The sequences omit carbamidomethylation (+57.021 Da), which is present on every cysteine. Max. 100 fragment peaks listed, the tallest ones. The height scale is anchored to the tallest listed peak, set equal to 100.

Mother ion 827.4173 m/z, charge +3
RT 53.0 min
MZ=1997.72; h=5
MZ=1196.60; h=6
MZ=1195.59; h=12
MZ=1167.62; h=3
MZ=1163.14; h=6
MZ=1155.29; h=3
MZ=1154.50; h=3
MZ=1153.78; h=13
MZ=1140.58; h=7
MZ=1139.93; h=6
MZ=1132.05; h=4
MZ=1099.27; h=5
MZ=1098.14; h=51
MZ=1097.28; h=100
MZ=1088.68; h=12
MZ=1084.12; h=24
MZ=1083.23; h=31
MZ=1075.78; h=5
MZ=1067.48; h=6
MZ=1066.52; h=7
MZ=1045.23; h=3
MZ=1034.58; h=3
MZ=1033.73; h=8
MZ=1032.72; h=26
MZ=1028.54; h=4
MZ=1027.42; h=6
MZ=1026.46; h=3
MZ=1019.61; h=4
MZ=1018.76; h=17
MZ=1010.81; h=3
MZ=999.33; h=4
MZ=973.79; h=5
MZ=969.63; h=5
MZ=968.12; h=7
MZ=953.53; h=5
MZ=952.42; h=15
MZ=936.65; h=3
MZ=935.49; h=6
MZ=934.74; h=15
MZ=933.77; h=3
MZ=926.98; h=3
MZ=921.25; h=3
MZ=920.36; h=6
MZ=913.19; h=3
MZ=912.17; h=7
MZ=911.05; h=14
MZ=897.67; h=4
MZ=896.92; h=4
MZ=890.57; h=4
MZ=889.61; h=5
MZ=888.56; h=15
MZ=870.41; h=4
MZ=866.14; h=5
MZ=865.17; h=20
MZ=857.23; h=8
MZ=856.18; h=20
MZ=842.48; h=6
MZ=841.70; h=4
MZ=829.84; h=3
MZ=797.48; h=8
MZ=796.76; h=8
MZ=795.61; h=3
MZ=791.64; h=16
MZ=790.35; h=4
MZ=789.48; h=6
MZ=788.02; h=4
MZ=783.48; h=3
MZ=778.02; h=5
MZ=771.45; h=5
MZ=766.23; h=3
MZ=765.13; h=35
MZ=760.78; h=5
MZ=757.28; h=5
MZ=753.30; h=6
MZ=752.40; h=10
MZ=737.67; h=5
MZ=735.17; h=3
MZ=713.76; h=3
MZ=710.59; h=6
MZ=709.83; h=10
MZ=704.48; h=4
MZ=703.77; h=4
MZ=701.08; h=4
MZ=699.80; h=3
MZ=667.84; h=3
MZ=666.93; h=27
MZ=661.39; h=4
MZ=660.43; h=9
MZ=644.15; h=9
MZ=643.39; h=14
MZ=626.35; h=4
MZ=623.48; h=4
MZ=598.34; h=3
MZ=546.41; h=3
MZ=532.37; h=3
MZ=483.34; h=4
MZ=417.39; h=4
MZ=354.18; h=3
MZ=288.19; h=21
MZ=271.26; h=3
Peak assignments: y2-NH3+ = 271.26; y2+ = 288.19; b3+ = 354.18; y3+ = 417.39; b4+ = 483.34; y4+ = 546.41; b10++ = 598.34; y10++ = 643.39; y5+ = 660.43; y5+ M+1 = 661.39; y16+++ = 666.93; b12-H2O++ or y17+++ = 709.83; b6+ = 752.40; b6+ M+1 = 753.30; y12++ = 765.13; y6-H2O+ = 771.45; y6+ = 789.48; b13++ = 796.76; y14-H2O++ = 856.18; y14++ = 865.17; y7-H2O+ = 870.41; y7+ = 888.56; y7+ M+1 = 889.61; b15++ = 911.05; b8-NH3+ = 935.49; b8-NH3+ M+1 = 936.65; b8+ = 952.42; b8+ M+1 = 953.53; b16++ = 968.12; y8-H2O+ = 1026.46; b17++ = 1032.72; b9+ = 1066.52; b9+ M+1 = 1067.48; b18++ = 1097.28; y9-NH3+ = 1140.58; b19++ = 1153.78; b10+ = 1195.59; b10+ M+1 = 1196.60
Top candidate: [Gln->pyro-Glu]-QLEELRAENEQLRVENEELR
Probability correct: 99%
Calculated monoisotopic mass: 2479.2303 Da
Precursor mass error: -0.1 ppm
Bond coverage: 13 of 19
From protein: Flagellar attachment zone protein 1 conserved domain-containing protein (C4B63_49g71, A0A2V2V4Z1)
Organism: Trypanosoma cruzi
Observed mass: 2479.230 Da
Residues whose order the peaks leave open: Q1-E3, L5-R6, A7-E8, Q11-R13

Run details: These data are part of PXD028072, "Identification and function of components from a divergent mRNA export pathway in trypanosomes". Origin (species): Trypanosoma cruzi Dm28c. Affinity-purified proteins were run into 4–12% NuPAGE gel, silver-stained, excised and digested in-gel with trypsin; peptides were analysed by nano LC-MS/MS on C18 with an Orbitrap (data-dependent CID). Sample conditions: strain: Dm28c; genotype: wild type. Proteins were digested with trypsin. Source instrument: LTQ Orbitrap XL ETD. Fragment tolerance: 0.5 m/z.